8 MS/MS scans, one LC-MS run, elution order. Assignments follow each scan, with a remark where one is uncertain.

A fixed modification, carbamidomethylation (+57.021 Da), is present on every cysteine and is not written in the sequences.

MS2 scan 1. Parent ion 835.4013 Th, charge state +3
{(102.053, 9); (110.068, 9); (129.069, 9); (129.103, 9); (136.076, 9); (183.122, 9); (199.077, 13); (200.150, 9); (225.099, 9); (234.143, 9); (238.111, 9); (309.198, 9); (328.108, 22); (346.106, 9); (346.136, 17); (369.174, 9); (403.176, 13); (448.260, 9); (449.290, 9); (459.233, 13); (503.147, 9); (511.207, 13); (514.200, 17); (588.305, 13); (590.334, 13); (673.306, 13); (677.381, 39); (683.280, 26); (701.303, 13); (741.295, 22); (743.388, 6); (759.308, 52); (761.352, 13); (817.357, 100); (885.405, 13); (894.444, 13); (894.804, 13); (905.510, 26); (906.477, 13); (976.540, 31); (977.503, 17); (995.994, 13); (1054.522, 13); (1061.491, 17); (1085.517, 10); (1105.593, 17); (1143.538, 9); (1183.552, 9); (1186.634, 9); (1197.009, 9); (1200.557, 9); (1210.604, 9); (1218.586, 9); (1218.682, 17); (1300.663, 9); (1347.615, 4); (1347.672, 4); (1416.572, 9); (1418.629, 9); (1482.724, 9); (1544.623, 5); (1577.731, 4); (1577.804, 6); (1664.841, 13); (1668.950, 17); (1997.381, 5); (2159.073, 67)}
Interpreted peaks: a1 (102.053); y1-H2O (129.103); b2-H2O (199.077); y2 (234.143); b3-H2O (328.108); y7 (677.381); y9 (905.510); y10 (976.540); y20++ (995.994); y11 (1105.593); y12 (1218.682); y15 (1577.804); y16 (1664.841); y22 (2159.073)
Best candidate: [Acetyl]-SSEPAPASASTEELEADLSAATISK [90%]
Modifications: acetylation on the N-terminus
Chemical formula: C104H170N26O45
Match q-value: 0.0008

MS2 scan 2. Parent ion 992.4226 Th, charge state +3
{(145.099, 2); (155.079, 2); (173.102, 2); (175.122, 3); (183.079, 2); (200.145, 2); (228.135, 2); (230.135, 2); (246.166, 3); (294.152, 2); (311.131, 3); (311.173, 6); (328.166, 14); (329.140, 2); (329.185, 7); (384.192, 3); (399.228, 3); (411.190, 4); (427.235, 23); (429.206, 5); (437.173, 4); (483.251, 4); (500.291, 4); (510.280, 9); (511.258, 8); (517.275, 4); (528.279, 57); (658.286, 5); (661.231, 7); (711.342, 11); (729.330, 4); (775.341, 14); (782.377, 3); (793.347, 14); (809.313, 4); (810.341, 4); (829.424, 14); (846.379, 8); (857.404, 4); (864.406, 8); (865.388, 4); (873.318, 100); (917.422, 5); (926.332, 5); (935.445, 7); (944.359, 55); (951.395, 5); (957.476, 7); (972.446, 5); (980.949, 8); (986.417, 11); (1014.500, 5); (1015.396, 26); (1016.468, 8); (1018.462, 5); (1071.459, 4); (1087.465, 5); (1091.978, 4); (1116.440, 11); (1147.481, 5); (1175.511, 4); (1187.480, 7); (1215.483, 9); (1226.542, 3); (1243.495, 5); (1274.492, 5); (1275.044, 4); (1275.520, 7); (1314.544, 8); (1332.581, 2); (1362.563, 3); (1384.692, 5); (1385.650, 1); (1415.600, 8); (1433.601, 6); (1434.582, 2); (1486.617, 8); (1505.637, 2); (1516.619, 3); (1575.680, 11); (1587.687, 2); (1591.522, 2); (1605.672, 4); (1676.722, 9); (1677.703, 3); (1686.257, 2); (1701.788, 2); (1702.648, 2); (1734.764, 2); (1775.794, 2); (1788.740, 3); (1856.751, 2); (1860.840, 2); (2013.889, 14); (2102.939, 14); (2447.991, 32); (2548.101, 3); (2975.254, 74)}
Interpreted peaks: y1 (175.122); b2-NH3 (183.079); int(QV) (228.135); b3-NH3 (311.131); int(QVT-H2O) (311.173); b3 (328.166); int(QVT) (329.185); b4 (427.235); b5-NH3 (511.258); b5 (528.279); y5 (661.231); y7-H3PO4 (775.341); b8 (829.424); y8-H3PO4 (846.379); y7 (873.318); y9-H3PO4 (917.422); y8-H2O (926.332); y8 (944.359); y9-CH4SO (951.395); b10 (957.476); prec-H2O+++ (986.417); b11 (1014.500); y9 (1015.396); y10-H3PO4 (1018.462); y10 (1116.440); y25-H3PO4++ (1175.511); y11 (1187.480); y25-H2O++ (1215.483); y12 (1274.492); y16-NH3 (1702.648); b22-H2O (2013.889); b23 (2102.939); y25 (2447.991); prec (2975.254)
Best candidate: AQQVTPGFGAGGNAQDDSSATAAPDS[Phospho]M[Oxidation]TAR [50%]; or AQQVTPGFGAGGNAQDDSSATAAPDSM[Oxidation]T[Phospho]AR [40%]

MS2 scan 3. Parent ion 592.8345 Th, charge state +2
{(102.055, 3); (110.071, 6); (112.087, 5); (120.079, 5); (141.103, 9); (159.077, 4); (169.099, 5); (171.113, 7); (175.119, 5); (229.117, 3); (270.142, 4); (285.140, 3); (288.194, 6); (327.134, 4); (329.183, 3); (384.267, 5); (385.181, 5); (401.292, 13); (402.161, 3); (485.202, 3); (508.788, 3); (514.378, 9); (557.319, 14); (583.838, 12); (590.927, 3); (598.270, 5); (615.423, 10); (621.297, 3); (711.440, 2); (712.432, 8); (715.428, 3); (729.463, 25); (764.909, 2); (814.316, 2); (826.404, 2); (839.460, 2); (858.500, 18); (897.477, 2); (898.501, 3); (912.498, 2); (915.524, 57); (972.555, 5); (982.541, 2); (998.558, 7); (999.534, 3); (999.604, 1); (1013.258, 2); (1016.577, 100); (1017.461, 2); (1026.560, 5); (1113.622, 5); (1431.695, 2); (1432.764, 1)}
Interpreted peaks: immonium E (102.055); immonium R-NH3 (112.087); a2 (141.103); int(TG) (159.077); b2 (169.099); y1 (175.119); b3 (270.142); int(NTI) (329.183); y3-NH3 (384.267); y3 (401.292); int(TGEN) (402.161); y9++ (508.788); y4 (514.378); y10++ (557.319); prec-H2O++ (583.838); y5 (615.423); y6-H2O (711.440); y6-NH3 (712.432); y6 (729.463); y7 (858.500); b9 (897.477); y8-NH3 (898.501); y8 (915.524); y9-H2O (998.558); y9-NH3 (999.534); y9 (1016.577); y10 (1113.622)
Best candidate: APTGENTILLR [99%]
Modifications: none
Chemical formula: C51H89N15O17
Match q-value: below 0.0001

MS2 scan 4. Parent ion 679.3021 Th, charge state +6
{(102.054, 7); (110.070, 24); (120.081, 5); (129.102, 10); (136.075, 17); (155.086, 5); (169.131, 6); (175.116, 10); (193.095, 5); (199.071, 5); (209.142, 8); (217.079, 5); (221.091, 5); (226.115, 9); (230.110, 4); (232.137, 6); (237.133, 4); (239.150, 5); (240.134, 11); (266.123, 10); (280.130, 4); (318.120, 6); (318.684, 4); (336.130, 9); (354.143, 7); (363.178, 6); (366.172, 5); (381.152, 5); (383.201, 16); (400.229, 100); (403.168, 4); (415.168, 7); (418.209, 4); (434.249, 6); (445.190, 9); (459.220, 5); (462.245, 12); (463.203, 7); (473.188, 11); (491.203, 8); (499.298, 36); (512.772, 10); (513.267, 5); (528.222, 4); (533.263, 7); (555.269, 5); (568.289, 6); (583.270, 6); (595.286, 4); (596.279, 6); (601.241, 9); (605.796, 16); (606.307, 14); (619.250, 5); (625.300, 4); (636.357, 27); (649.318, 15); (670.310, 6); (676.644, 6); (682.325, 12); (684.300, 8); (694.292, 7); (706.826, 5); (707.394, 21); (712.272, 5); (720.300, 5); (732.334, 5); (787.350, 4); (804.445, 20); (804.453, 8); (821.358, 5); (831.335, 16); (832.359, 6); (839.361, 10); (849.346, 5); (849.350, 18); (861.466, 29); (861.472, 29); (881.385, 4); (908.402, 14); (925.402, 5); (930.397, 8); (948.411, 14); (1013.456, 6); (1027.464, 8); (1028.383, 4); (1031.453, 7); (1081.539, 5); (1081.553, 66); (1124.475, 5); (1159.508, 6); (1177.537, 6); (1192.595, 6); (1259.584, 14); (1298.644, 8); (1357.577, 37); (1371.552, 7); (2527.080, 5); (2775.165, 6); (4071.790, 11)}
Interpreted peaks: a1 (102.054); immonium H (110.070); immonium F (120.081); immonium Y (136.075); y1 (175.116); b2-H2O (199.071); b2 (217.079); int(GY) (221.091); int(HV) (237.133); int(HQ) (266.123); y5++ (318.684); b3-H2O (336.130); b3 (354.143); int(GPAH) (363.178); int(DHQ) (381.152); y3-NH3 (383.201); y3 (400.229); int(PVFD) (459.220); int(HVPQ) (462.245); a4 (463.203); b4-H2O (473.188); b4 (491.203); y4 (499.298); y9++ (512.772); int(FDHQ) (528.222); int(PVFDH) (596.279); b5-H2O (601.241); y11++ (605.796); b5 (619.250); y5 (636.357); y12++ (649.318); y13++ (706.826); y6 (707.394); b6 (720.300); y7 (804.445); a7 (821.358); b7-H2O (831.335); b7 (849.350); y8 (861.466); b23+++ (925.402); b8-H2O (930.397); b8 (948.411); b9-H2O (1031.453); y10 (1081.553); b10-H2O (1159.508); b10 (1177.537); y11-H2O (1192.595); b21-H2O (2527.080)
Best candidate: ESHHQTEVTQKPVFDHQDS[Phospho]FSNDSEGYGPAHVPQR [55%]; or ESHHQTEVTQKPVFDHQDSFS[Phospho]NDSEGYGPAHVPQR [35%]; or ESHHQTEVT[Phospho]QKPVFDHQDSFSNDSEGYGPAHVPQR [10%]

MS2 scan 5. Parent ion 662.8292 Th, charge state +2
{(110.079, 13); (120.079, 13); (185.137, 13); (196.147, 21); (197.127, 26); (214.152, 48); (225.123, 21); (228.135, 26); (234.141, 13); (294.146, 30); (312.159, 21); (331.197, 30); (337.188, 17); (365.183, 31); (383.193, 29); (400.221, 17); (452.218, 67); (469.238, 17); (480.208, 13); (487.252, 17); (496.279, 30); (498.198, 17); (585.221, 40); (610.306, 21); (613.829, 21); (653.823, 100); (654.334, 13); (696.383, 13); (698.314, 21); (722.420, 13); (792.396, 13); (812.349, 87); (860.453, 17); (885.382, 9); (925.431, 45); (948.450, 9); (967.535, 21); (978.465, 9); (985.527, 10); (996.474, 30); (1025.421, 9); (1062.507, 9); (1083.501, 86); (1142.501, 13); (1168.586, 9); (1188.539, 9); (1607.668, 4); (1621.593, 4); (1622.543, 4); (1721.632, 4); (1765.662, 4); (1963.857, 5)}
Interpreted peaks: a2 (214.152); b2-NH3 (225.123); int(LN) (228.135); y2 (234.141); b3-NH3 (312.159); y3 (331.197); b4-NH3 (383.193); b4 (400.221); y5-H3PO4 (487.252); b5-NH3 (496.279); y4 (498.198); y5 (585.221); prec-H3PO4++ (613.829); prec-H2O++ (653.823); y6 (698.314); b7-H2O (722.420); y7 (812.349); y8 (925.431); y9-H2O (978.465); y10-H3PO4 (985.527); y9 (996.474); y10 (1083.501)
Best candidate: QISALNISS[Phospho]PSK [95%]
Modifications: phosphorylation on S9
Chemical formula: C53H94N15O22P
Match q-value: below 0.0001

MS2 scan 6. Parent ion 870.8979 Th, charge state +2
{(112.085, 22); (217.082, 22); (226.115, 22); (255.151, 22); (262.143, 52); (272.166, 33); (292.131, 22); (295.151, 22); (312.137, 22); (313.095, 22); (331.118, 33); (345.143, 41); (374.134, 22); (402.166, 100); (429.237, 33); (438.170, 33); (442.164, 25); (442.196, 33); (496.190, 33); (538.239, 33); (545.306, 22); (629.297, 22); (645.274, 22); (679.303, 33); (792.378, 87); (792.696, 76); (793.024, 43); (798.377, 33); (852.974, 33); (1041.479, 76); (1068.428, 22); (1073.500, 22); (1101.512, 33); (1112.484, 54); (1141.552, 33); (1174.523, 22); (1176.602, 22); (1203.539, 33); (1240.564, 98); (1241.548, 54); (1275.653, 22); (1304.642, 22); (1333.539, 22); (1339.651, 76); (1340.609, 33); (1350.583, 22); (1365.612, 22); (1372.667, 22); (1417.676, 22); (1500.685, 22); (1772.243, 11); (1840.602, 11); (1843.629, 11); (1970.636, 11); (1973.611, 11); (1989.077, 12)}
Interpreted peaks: b2 (217.082); b4 (402.166); b6 (629.297); y8 (1041.479); y9 (1112.484); b11 (1203.539); y10 (1240.564); y11 (1339.651)
Best candidate: SENAVQANM[Oxidation]ELEFSR [90%]
Modifications: oxidation on M9
Chemical formula: C71H113N21O28S
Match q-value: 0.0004

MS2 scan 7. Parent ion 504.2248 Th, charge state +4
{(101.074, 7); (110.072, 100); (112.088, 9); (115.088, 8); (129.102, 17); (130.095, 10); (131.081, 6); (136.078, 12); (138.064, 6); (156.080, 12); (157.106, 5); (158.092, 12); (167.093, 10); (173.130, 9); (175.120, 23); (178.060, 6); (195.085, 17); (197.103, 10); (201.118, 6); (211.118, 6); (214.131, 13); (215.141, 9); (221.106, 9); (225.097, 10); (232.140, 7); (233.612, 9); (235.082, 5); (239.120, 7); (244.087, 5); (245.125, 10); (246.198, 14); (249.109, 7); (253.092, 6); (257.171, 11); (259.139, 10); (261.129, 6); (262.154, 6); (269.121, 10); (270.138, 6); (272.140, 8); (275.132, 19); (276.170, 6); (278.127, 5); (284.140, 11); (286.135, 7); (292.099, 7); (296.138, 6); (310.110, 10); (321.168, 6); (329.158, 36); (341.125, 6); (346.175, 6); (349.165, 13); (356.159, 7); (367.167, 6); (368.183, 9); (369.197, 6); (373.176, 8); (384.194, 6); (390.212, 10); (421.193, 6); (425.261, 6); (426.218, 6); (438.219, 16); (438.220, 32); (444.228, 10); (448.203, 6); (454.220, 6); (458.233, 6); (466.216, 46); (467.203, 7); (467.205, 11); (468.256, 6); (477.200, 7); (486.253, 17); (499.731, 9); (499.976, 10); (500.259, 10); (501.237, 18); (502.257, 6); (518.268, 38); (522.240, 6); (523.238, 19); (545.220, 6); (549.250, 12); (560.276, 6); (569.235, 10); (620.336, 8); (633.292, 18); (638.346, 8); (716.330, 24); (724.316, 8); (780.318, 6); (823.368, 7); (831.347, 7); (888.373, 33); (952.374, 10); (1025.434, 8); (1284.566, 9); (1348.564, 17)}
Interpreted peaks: immonium H (110.072); immonium R-NH3 (112.088); y1-NH3 (158.092); y1 (175.120); b2-NH3 (197.103); b2 (214.131); b4-NH3++ (225.097); b4++ (233.612); int(DH) (253.092); y2-NH3 (259.139); b5-H2O++ (275.132); y2 (276.170); int(THG-H2O) (278.127); b5++ (284.140); int(THG) (296.138); b3 (329.158); b7-H2O++ (368.183); y3-NH3 (373.176); y3 (390.212); a4 (438.220); b4-H2O (448.203); b9-H2O++ (454.220); b4 (466.216); prec-H2O++++ (499.731); prec-NH3++++ (499.976); y4-H2O (500.259); y4-NH3 (501.237); y4 (518.268); b10-NH3++ (523.238); y9++ (545.220); b5-H2O (549.250); b11++ (560.276); y5 (633.292); y6-CH4SO (716.330); y13++ (724.316); y6 (780.318); y8 (952.374); y12-CH4SO (1284.566); y12 (1348.564)
Best candidate: GRDHTVSATHGDM[Oxidation]DQNTR [99%]
Modifications: oxidation on M13
Chemical formula: C77H124N30O32S
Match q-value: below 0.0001

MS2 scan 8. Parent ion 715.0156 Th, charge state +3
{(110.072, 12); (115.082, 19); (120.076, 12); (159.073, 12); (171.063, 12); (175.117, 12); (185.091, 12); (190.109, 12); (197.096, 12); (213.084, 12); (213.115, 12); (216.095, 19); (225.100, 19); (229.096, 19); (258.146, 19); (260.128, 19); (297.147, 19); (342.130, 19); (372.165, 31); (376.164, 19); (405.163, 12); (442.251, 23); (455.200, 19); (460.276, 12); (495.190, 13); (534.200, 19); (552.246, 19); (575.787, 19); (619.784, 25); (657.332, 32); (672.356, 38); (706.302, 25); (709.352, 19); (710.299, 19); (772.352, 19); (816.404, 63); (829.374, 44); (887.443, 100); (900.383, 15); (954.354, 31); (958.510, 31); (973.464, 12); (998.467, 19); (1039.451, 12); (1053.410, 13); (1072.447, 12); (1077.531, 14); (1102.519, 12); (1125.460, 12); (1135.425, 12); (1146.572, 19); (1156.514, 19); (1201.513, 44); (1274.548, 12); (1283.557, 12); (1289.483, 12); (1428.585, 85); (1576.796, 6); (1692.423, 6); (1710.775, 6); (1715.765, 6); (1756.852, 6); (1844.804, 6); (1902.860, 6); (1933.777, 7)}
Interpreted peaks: immonium H (110.072); int(AGS) (216.095); b2 (225.100); int(PDE) (342.130); b3 (372.165); b4-H2O (455.200); y4 (460.276); b13-H2O++ (619.784); b6 (657.332); y6 (672.356); prec-NH3+++ (709.352); b7 (772.352); y8 (816.404); b8 (829.374); y9 (887.443); y12 (1146.572)
Best candidate: SHFTLADGPASTAAGSPDEIAK [90%]
Modifications: none
Chemical formula: C92H143N25O34
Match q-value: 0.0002

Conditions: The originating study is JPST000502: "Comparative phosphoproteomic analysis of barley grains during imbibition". Recorded for this sample: organism: Hordeum vulgare; strain: Golden Promise; material: embryo; extract: phosphopeptide enrichment (HAMMOC, titania). The proteins underwent trypsin digestion. The mass spectrometer used for acquisition was TripleTOF 5600.